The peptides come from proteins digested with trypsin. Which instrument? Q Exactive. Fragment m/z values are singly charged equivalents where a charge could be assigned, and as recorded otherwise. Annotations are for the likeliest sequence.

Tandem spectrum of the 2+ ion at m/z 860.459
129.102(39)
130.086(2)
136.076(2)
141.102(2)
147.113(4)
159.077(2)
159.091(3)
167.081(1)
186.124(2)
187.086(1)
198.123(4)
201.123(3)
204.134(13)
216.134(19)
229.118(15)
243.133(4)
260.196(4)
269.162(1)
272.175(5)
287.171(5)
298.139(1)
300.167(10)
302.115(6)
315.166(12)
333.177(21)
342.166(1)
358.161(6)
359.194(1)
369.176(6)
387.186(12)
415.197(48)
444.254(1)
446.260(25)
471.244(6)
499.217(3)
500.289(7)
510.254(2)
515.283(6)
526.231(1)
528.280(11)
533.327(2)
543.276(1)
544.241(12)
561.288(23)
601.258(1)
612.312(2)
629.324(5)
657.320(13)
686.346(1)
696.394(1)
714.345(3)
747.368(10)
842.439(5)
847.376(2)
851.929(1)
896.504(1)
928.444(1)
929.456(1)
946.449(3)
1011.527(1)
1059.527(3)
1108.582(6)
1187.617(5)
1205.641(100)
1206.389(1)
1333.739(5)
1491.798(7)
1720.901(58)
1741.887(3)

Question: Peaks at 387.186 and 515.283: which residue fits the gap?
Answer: A gap of 128.097 fits lysine (K), residue mass 128.095.

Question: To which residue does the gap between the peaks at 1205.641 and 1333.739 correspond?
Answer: The step is 128.098; lysine (K) has residue mass 128.095 and matches it.

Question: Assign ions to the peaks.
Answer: 147.113 is y1, 260.196 is y2, 533.327 is y5, 696.394 is y6, 896.504 is y8, 1011.527 is y9, 1108.582 is y10, 1205.641 is y11, 1333.739 is y12, 1491.798 is y14, 229.118 is b2, 387.186 is b4, 515.283 is b5, 129.102 is y1-18, 130.086 is y1-17, 369.176 is b4-18, 201.123 is a2, 359.194 is a4, 269.162 is int. ASK-18, 287.171 is int. ASK, 510.254 is int. PPDTV, 136.076 is Imm-Y

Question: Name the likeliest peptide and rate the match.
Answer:
1. IDASKPPDTVYSSVLK (99%)

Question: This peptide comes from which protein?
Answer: Adenylate kinase (NEMVEDRAFT_v1g140375, A7T0G9), residues 208 to 223.

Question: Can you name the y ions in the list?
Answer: y1, y2, y5, y6, y8, y9, y10, y11, y12 and y14.

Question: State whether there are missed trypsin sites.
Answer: Zero missed sites.